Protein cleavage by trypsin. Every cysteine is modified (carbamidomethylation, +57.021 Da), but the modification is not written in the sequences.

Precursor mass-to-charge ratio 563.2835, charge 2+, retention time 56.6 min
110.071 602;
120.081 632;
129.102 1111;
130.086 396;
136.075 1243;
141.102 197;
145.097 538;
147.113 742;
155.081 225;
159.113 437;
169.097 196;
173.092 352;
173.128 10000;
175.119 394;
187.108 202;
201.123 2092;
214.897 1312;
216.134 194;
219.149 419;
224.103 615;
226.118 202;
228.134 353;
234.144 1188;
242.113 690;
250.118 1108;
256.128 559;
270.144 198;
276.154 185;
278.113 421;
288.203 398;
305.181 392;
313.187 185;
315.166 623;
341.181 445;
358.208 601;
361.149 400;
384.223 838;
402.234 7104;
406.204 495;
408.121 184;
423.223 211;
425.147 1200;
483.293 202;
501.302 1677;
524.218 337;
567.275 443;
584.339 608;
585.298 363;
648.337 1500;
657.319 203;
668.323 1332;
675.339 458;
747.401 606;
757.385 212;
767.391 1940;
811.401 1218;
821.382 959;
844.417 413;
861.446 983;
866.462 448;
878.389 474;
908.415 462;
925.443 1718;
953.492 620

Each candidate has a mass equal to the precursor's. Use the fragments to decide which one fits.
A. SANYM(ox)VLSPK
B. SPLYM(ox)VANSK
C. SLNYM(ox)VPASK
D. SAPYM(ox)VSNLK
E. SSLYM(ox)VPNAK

Selected: C, SLNYM(ox)VPASK. For the b and y ions, the match counts are 1 for A, 2 for B, 12 for C, 2 for D and 3 for E.

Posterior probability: 99%
Ions assigned:
* 173.128 = a2
* 402.234 = y4
* 201.123 = b2
* 925.443 = y8
* 501.302 = y5
* 648.337 = y6
* 136.075 = imm. Y
* 811.401 = y7
* 425.147 = internal NYM(ox)
* 234.144 = y2
* 129.102 = y1-H2O
* 250.118 = internal NY-CO
* 861.446 = y8-CH4SO
* 821.382 = b7
* 384.223 = y4-H2O
* 147.113 = y1
* 315.166 = b3
* 584.339 = y6-CH4SO
* 747.401 = y7-CH4SO
* 256.128 = internal PAS
* 406.204 = y7++
* 908.415 = y8-NH3
* 278.113 = internal NY
* 130.086 = y1-NH3
* 305.181 = y3
* 228.134 = internal LN
* 524.218 = internal NYM(ox)V
* 757.385 = b7-CH4SO
* 483.293 = y5-H2O
* 141.102 = internal PA-CO
* 169.097 = internal PA
* 216.134 = y2-H2O